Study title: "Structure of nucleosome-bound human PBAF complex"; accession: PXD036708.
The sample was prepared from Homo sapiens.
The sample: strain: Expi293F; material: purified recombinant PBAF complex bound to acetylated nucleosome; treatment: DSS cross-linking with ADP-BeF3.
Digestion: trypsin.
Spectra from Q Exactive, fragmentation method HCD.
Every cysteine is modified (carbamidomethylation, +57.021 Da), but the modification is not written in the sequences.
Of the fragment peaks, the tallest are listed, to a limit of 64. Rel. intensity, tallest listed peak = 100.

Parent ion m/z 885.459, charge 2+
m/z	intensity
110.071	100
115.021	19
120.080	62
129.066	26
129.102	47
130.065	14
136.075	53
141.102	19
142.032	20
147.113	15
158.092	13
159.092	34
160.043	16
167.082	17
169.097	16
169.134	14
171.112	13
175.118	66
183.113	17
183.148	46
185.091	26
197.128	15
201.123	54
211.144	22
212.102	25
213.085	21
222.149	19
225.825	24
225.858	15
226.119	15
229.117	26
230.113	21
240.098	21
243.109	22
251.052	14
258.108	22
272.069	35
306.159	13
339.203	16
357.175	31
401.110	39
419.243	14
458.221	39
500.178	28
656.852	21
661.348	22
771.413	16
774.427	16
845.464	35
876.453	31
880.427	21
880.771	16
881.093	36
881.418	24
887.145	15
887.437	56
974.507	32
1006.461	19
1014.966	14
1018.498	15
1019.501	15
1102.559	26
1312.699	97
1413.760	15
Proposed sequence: VEQTPLQEALNQLMR 99%
Molecular formula: C75H128N22O25S | Calculated mass: 1768.9142 Da | Cleavages seen: 11 of 14 | Protein's organism: Homo sapiens | Measured neutral mass: 1768.903 Da | Peptide ends: one end was not made by the enzyme | Order not fixed by the main ion series: V1-E2, P5-L6, N11-Q12
Interpreted peaks:
110.071	100	none
115.021	19	none
120.080	62	none
129.066	26	none
129.102	47	none
130.065	14	none
136.075	53	none
141.102	19	none
142.032	20	none
147.113	15	none
158.092	13	y_1-17
159.092	34	none
160.043	16	none
167.082	17	none
169.097	16	none
169.134	14	none
171.112	13	none
175.118	66	y_1
183.113	17	none
183.148	46	none
185.091	26	none
197.128	15	none
201.123	54	a_2
211.144	22	none
212.102	25	none
213.085	21	none
222.149	19	none
225.825	24	none
225.858	15	none
226.119	15	none
229.117	26	b_2
230.113	21	none
240.098	21	none
243.109	22	none
251.052	14	none
258.108	22	none
272.069	35	none
306.159	13	y_2
339.203	16	internal PLQ
357.175	31	b_3
401.110	39	none
419.243	14	y_3
458.221	39	b_4
500.178	28	none
656.852	21	y_11^2+
661.348	22	y_5
771.413	16	y_13^2+
774.427	16	y_6
845.464	35	y_7
876.453	31	parent-18^2+
880.427	21	none
880.771	16	none
881.093	36	none
881.418	24	none
887.145	15	none
887.437	56	none
974.507	32	y_8
1006.461	19	none
1014.966	14	none
1018.498	15	none
1019.501	15	none
1102.559	26	y_9
1312.699	97	y_11
1413.760	15	y_12